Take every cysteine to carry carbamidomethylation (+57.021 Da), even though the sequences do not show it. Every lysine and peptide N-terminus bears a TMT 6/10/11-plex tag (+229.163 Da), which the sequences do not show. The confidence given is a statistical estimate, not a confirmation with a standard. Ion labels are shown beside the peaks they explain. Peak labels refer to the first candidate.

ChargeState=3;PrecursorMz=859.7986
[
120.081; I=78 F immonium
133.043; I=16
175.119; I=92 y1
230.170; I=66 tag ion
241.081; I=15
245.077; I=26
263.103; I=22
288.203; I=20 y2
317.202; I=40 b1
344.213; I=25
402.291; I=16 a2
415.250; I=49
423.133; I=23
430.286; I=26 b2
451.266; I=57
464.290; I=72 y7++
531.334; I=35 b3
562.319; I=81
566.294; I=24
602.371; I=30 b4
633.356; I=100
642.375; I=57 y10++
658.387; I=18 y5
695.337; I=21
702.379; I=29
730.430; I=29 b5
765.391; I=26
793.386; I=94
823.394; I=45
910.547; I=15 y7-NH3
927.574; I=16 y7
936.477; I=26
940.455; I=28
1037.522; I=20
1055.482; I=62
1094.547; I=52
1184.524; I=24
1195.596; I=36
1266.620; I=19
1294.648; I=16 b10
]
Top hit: SITAQSTFNDLQDLREQILR (0.99)
Modified residues: only the fixed ones; Molecular formula: C108[13C]4H186N31[15N]O37; Calculated monoisotopic mass: 2576.3761 Da; Precursor error: -0.8 ppm; Observed mass: 2576.374 Da; Cleavage: one end was not made by the enzyme; Residues the ladder does not order: S6-D10, L11-D13, L14-R15, E16-I18

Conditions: Source species: Homo sapiens. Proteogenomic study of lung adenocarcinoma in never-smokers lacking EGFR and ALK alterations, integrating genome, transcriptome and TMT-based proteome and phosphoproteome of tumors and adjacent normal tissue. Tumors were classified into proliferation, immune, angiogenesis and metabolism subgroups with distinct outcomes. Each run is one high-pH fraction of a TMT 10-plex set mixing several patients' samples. The sample: material: lung tissue; clinical group: never-smoker lung adenocarcinoma without EGFR or ALK alteration; extract: tryptic peptides, high-pH reversed-phase fraction, global proteome; fraction: 21. Enzyme: trypsin. Run on Q Exactive, fragmented with HCD.